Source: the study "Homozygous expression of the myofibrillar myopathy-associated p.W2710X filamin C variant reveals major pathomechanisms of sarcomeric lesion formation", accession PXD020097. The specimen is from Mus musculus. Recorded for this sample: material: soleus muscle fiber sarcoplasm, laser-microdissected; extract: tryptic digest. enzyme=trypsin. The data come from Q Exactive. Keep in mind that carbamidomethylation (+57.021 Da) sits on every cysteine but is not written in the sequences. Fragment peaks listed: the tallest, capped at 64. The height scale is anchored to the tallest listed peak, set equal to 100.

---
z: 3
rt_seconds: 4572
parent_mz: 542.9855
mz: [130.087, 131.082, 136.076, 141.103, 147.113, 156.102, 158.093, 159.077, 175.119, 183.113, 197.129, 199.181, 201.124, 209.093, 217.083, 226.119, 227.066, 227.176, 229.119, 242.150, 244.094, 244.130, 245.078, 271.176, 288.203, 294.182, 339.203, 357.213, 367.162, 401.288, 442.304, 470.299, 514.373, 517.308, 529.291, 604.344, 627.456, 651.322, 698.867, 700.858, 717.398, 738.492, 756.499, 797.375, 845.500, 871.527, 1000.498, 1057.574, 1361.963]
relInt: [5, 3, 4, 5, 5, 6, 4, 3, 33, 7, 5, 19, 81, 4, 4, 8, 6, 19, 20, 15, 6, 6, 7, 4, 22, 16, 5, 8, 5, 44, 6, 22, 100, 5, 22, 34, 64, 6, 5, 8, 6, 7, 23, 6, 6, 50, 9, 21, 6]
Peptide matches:
- DKLLSAQDEILLLR	99%
Mods: none; Molecular formula: C72H127N19O23; Precursor mass error: -0.3 ppm; Intensity explained: 73%; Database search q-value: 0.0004; Organism: Mus musculus; Residues the ladder does not order: D1-K2, S5-Q7
Peak identities: 175.119 y1+ | 288.203 y2+ | 401.288 y3+ | 514.373 y4+ | 627.456 y5+ | 756.499 y6+ | 871.527 y7+ | 244.130 b2+ | 357.213 b3+ | 470.299 b4+ | 1000.498 b9+ | 158.093 y1-NH3+ | 271.176 y2-NH3+ | 738.492 y6-H2O+ | 226.119 b2-H2O+ | 339.203 b3-H2O+ | 442.304 a4+ | 131.082 SA-CO internal | 159.077 SA internal | 183.113 LS-H2O internal | 199.181 LL-CO internal | 201.124 LS internal | 217.083 DE-CO internal | 227.066 DE-H2O internal | 227.176 LL internal | 244.094 QD internal | 245.078 DE internal